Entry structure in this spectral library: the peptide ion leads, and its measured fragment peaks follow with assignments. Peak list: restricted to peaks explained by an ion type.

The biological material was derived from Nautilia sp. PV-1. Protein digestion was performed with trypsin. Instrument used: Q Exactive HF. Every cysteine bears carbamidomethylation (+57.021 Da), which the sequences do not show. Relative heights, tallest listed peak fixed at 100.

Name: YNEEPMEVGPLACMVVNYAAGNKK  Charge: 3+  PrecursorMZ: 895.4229
129.102	13	y1-H2O+
136.075	72	immonium Y
261.087	31	b2-NH3+
278.113	58	b2+
358.142	41	EPM internal
373.134	14	NEE internal
407.155	40	b3+
457.213	10	PMEV internal
517.308	14	y5+
536.200	10	b4+
588.344	13	y6+
818.416	25	y15++
846.929	59	y16++
865.451	13	y8+
960.985	12	y18++
964.521	11	y9+
1063.587	13	y10+
1075.030	64	y20++
1075.533	100	y20++ isotope
1194.624	10	y11+
1354.656	26	y12+
1425.693	10	y13+
1635.834	10	y15+
1692.843	12	y16+
Conf.: very high

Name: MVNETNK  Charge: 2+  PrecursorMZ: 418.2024
102.055	6	immonium E
104.053	32	immonium M
129.102	67	y1-H2O+
147.113	6	y1+
203.121	100	a2+
216.098	5	TN internal
231.116	8	b2+
244.092	17	NE internal
244.129	4	y2-NH3+
261.155	24	y2+
345.140	5	NET internal
362.203	21	y3+
473.234	4	y4-H2O+
491.247	7	y4+
588.260	7	y5-NH3+
605.287	54	y5+
704.357	34	y6+
Conf.: very high